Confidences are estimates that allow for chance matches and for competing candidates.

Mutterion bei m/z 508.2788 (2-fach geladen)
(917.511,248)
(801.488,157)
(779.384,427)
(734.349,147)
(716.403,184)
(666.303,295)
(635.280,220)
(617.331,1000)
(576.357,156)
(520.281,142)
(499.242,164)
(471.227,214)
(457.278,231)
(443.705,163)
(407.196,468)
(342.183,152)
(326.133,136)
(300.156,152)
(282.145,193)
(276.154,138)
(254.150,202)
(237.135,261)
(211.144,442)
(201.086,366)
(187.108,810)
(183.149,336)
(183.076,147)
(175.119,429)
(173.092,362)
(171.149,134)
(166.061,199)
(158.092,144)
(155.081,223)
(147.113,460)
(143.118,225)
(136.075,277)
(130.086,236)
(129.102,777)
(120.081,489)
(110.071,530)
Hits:
1. EAVVPIMEK	confident, 99%
Formula: C45H78N10O14S
Calculated mass: 1014.5420 Da
Mass error: +1.1 ppm
Intensity explained: 41%
Species: Mus musculus
Measured neutral mass: 1014.543 Da
Stretches of unproven order: E1-A2
Fragment assignments:
- y_1, 147.113
- y_2, 276.154
- y_3, 407.196
- y_4, 520.281
- y_5, 617.331
- y_6, 716.403
- b_2, 201.086
- b_3, 300.156
- y_1-18, 129.102
- y_1-17, 130.086
- b_2-18, 183.076
- b_3-18, 282.145
- a_2, 173.092
- int PIM, 342.183
- int PIME, 471.227

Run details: Sampled organism(s): Mus musculus. The protease used was trypsin. MS/MS on Orbitrap Exploris 480, fragmentation by HCD.